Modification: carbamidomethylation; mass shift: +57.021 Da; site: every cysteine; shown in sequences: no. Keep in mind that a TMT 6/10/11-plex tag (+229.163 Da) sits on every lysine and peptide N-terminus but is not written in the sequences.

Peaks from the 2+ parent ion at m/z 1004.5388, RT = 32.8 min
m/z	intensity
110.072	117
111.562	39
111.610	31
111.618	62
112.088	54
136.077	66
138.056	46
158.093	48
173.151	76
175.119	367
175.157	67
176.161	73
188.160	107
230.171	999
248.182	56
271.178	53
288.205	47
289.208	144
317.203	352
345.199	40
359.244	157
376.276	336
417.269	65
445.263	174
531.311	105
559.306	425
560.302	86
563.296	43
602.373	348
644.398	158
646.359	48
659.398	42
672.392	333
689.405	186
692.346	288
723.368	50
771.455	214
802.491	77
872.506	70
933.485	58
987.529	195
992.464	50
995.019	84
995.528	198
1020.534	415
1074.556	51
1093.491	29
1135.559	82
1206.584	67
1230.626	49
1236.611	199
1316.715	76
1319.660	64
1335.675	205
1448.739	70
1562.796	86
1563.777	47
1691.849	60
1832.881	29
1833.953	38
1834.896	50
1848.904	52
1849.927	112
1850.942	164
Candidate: SPYDGNETLLSPEK
ID confidence: 95%
Calculated mass: 2007.0566 Da; Share of listed intensity explained: 46%; From protein: Queuine tRNA-ribosyltransferase catalytic subunit 1 (QTRT1, Q9BXR0); Position in protein: 129-142; Observed mass: 2007.063 Da
Fragment assignments: 136.077: Y immonium; 230.171: intact tag; 289.208: a1; 317.203: b1; 359.244: y1-NH3; 376.276: y1; 559.306: b3-H2O; 602.373: y3; 689.405: y4; 692.346: b4; 802.491: y5; 992.464: b7; 995.528: precursor-H2O++; 1093.491: b8; 1206.584: b9; 1316.715: y10; 1319.660: b10; 1691.849: y13
Further peaks fit a co-eluting peptide: SQNIVTDSSSLSAEAIR/2 at m/z 1004.04, with 175.119: y1; 288.205: y2; 445.263: b2; 672.392: b4; 771.455: b5; 872.506: b6; 987.529: b7; 1020.534: y10; 1135.559: y11; 1236.611: y12; 1335.675: y13; 1448.739: b12; 1562.796: y15

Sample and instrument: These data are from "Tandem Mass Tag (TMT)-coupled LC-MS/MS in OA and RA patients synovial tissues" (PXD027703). organism=Homo sapiens. Sample details: run type: fraction series; material: synovial tissue; mixed groups: rheumatoid arthritis pools and osteoarthritis pools; extract: high pH reversed-phase peptide fraction. The proteins underwent trypsin digestion. Acquired on Q Exactive with HCD.